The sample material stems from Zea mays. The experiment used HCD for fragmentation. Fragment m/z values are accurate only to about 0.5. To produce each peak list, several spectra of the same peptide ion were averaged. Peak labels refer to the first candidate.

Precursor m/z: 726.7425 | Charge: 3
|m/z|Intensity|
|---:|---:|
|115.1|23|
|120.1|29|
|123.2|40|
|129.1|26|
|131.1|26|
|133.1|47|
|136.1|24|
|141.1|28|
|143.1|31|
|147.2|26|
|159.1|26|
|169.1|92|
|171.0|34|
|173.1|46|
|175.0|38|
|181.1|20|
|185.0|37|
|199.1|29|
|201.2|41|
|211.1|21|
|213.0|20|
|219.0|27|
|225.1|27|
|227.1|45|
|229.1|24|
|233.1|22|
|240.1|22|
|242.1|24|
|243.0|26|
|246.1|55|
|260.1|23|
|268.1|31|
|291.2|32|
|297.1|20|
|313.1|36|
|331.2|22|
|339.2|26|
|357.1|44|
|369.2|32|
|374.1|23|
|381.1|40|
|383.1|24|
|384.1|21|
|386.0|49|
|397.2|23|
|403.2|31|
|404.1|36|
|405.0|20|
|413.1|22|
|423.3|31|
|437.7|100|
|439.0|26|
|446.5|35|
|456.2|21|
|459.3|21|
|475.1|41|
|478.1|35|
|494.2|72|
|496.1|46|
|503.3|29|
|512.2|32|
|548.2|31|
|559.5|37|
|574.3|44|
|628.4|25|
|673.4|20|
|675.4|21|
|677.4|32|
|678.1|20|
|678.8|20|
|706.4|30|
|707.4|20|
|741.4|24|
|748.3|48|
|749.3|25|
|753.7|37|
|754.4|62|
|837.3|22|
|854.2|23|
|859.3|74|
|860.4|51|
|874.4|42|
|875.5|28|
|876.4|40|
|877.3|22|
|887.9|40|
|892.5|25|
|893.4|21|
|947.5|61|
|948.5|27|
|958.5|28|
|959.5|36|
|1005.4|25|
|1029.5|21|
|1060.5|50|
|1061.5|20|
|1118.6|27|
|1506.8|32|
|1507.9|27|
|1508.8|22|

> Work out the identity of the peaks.
y1-H2O+ 129.1
y1+ 147.2
b2+ 225.1
y5++ 246.1
a3+ 268.1
y3+ 291.2
b6++ 297.1
y7++ 339.2
b4+ 383.1
b8++ 403.2
y4+ 404.1
y9++ 439.0
b5+ 496.1
b10++ 503.3
y6+ 548.2
y7+ 677.4
b7+ 706.4
y8+ 748.3
y8+ 13C 749.3
b9-H2O+ 874.4
b9-H2O+ 13C 875.5
y9+ 876.4
y9+ 13C 877.3
b18++ 887.9
b9+ 892.5
y10+ 947.5
y10+ 13C 948.5
b10+ 1005.4
y11+ 1060.5
y11+ 13C 1061.5
b11+ 1118.6

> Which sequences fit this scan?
{"SHASLPLVSLLLAQAEGSLGSK": "almost certain, 99%"}

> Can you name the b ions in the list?
b2, b4, b5, b6, b7, b8, b9, b10, b11 and b18.

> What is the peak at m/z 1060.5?
m/z 1060.5 = y11+; the last 11 residues (LAQAEGSLGSK), charge 1+.